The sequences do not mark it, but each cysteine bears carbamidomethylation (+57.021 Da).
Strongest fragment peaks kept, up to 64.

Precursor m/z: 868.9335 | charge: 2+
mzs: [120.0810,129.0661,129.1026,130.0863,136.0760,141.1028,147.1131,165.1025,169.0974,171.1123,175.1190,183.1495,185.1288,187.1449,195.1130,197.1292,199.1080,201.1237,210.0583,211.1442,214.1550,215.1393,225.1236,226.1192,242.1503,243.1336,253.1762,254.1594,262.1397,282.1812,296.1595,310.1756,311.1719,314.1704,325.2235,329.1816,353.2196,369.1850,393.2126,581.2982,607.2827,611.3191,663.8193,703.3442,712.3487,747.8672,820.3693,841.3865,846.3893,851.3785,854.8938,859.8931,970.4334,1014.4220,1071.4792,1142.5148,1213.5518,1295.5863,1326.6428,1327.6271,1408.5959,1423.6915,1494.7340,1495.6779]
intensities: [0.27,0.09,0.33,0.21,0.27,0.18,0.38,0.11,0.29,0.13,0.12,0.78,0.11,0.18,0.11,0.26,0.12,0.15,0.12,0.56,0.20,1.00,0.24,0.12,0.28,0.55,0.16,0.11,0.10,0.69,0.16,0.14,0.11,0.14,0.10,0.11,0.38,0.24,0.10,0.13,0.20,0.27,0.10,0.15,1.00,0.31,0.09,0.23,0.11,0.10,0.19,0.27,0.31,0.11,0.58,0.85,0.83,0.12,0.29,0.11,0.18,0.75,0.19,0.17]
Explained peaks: 712.3487 is y5, 215.1393 is a2, 1142.5148 is y9, 1213.5518 is y10, 183.1495 is internal PL-CO, 1423.6915 is y12, 282.1812 is internal IAP, 1071.4792 is y8, 211.1442 is internal PL, 243.1336 is b2, 353.2196 is internal APLA, 147.1131 is y1, 129.1026 is y1-H2O, 747.8672 is y13++, 970.4334 is y7, 1326.6428 is y11, 169.0974 is internal AP, 136.0760 is immonium Y, 225.1236 is b2-H2O, 841.3865 is y6, 130.0863 is y1-NH3, 607.2827 is y10++, 1494.7340 is y13, 141.1028 is internal AP-CO, 296.1595 is b3-H2O, 703.3442 is y12-H2O++, 314.1704 is b3, 581.2982 is y4, 185.1288 is internal IA, 262.1397 is y2, 393.2126 is b4-H2O, 663.8193 is y11++
Best hit: EIAPLAATEEMYRDK
Match confidence: almost certain, 99%
Modifications: none; Elemental formula: C75H121N19O26S; Intensity explained: 71%; Bonds covered: 12 of 14; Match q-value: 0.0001; Taxon: Caenorhabditis elegans; Measured neutral mass: 1735.852 Da

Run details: Species listed for the study: Caenorhabditis elegans and Homo sapiens. Digestion enzyme: trypsin. The mass spectrometer used was Q Exactive HF, with HCD as the fragmentation method.